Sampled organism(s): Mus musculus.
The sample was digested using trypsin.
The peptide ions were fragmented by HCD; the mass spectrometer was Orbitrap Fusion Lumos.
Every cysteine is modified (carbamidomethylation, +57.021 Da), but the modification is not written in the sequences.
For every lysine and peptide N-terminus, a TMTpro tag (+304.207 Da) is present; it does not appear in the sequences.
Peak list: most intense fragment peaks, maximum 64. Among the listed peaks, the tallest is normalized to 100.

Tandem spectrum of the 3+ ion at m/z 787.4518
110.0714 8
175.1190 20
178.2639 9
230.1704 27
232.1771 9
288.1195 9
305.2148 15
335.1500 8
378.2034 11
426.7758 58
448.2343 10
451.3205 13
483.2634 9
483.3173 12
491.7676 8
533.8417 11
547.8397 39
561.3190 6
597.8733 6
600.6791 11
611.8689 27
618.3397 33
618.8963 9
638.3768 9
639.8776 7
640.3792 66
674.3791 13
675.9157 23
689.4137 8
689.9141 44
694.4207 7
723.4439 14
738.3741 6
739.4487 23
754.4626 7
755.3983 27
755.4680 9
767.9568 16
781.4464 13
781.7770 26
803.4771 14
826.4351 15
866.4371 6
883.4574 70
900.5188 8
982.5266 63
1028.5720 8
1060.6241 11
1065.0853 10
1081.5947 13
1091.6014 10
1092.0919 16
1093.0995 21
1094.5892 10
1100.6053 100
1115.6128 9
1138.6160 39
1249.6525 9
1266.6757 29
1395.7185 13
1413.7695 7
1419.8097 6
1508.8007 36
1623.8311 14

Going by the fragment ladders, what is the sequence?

The precursor at m/z 787.4518, charge 3+, has a neutral mass of 2359.334 Da.

y ions, from the C-terminus, starting at water plus a proton (19.018):
y1 175.1190: +156.1012 = R
y2 335.1500: +160.0310 = C(+57.02)
y3 448.2343: +113.0843 = L/I
y4 561.3190: +113.0847 = L/I
y5 618.3397: +57.0207 = G
y6 755.3983: +137.0586 = H
y7 826.4351: +71.0368 = A
y8 883.4574: +57.0223 = G
y9 982.5266: +99.0692 = V
y10 1081.5947: +99.0681 = V
y11 1138.6160: +57.0213 = G
y12 1266.6757: +128.0597 = Q
y13 1395.7185: +129.0428 = E
y14 1508.8007: +113.0822 = L/I
y15 1623.8311: +115.0304 = D
Spacing between the final y ion and MH+: 736.51 = K(+304.21) with the terminal +304.21

Peptide matched to the spectrum: KDLEQGVVGAHGLLCR, computed mass 2359.329 Da. Caveat: nothing in these steps tells L from I.

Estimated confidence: 99%
Matched peaks:
ion	m/z
y(1)	175.1190
y(2)	335.1500
y(3)	448.2343
y(4)	561.3190
y(5)	618.3397
y(6)	755.3983
y(6) 2+	378.2034
y(7)	826.4351
y(8)	883.4574
y(9)	982.5266
y(9) 2+	491.7676
y(10)	1081.5947
y(11)	1138.6160
y(12)	1266.6757
y(13)	1395.7185
y(14)	1508.8007
y(15)	1623.8311
b(2) 2+	426.7758
b(3) 2+	483.3173
b(4) 2+	547.8397
b(5) 2+	611.8689
b(6) 2+	640.3792
b(7) 2+	689.9141
b(8) 2+	739.4487
b(9) 2+	767.9568
b(10) 2+	803.4771
b(12) 2+	900.5188
y(6)-NH3	738.3741
y(8)-NH3	866.4371
y(12)-NH3	1249.6525
p-H2O 3+	781.4464
p-NH3 3+	781.7770
imm. H	110.0714
cleaved tag	305.2148